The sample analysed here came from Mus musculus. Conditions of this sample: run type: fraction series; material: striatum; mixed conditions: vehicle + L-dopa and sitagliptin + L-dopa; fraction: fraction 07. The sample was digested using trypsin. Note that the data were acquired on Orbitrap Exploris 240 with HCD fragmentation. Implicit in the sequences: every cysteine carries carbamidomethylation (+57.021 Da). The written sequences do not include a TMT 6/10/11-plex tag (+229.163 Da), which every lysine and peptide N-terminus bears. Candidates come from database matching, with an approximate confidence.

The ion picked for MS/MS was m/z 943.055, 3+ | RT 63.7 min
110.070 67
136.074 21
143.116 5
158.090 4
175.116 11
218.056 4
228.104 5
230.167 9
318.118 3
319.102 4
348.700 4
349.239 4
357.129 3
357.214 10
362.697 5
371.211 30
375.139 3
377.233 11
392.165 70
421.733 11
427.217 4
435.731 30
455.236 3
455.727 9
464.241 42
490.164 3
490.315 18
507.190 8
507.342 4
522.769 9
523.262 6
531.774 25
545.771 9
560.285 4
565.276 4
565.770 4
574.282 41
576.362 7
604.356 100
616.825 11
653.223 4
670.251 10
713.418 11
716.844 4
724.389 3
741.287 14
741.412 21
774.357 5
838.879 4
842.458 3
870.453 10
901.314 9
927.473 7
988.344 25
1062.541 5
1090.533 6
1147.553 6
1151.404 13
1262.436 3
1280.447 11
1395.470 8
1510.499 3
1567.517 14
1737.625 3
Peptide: FLNHEGYGIGDDEYSCAYDGCR
Match confidence: very high
Close rivals: n/a
Chemical formula: C118[13C]4H172N31[15N]O42S2
Explained intensity: 88%
Backbone bonds with an ion: 20 of 21
Precursor neutral mass: 2826.143 Da
Residues the ladder does not order: G20-C21
Peak identities:
y1: 175.116
y3: 392.165
y4: 507.190
y5: 670.251
y6: 741.287
y7: 901.314
y8: 988.344
y9: 1151.404
y10: 1280.447
y11: 1395.470
y12: 1510.499
y13: 1567.517
y15: 1737.625
b1: 377.233
b2: 490.315
b3: 604.356
b4: 741.412
b4^2+: 371.211
b5: 870.453
b5^2+: 435.731
b6: 927.473
b6^2+: 464.241
b7: 1090.533
b7^2+: 545.771
b8: 1147.553
b8^2+: 574.282
b11^2+: 716.844
b12^2+: 774.357
b13^2+: 838.879
y1-17: 158.090
y2-17: 318.118
y3-17: 375.139
y4-17: 490.164
y5-17: 653.223
y10-18: 1262.436
b4-17: 724.389
b4-17^2+: 362.697
b5-17^2+: 427.217
b6-18^2+: 455.236
b6-17^2+: 455.727
b8-18^2+: 565.276
b8-17^2+: 565.770
a1: 349.239
a3: 576.362
a4: 713.418
a5: 842.458
a7: 1062.541
internal GC: 218.056
internal SCA: 319.102
immonium H: 110.070
immonium Y: 136.074
whole tag: 230.167